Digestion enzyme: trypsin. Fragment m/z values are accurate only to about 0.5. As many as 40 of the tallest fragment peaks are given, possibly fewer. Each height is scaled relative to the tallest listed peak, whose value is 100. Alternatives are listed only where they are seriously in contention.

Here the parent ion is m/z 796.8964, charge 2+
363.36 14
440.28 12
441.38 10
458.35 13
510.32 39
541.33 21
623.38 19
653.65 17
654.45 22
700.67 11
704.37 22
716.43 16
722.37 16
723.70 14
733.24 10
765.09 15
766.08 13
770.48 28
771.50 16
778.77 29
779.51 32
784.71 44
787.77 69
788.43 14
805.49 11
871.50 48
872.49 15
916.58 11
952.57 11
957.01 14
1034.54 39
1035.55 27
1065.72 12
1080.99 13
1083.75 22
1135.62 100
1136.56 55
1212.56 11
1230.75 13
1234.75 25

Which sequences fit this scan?
AGTEVTYTFIFSEK (confidence 99%)

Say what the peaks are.
- y3, 363.36
- b5-H2O, 440.28
- b5, 458.35
- y4, 510.32
- b6-H2O, 541.33
- y5, 623.38
- b7-H2O, 704.37
- b7, 722.37
- y6, 770.48
- y6+i, 771.50
- precursor-H2O(2+), 787.77
- b8-H2O, 805.49
- y7, 871.50
- y7+i, 872.49
- b9-H2O, 952.57
- y8, 1034.54
- y8+i, 1035.55
- y9, 1135.62
- y9+i, 1136.56
- b11-H2O, 1212.56
- b11, 1230.75
- y10, 1234.75

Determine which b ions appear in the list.
b5, b7 and b11.

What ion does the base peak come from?
The ion y9 accounts for m/z 1135.62: the last 9 residues (TYTFIFSEK), charge 1+.

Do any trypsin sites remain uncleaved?
Zero.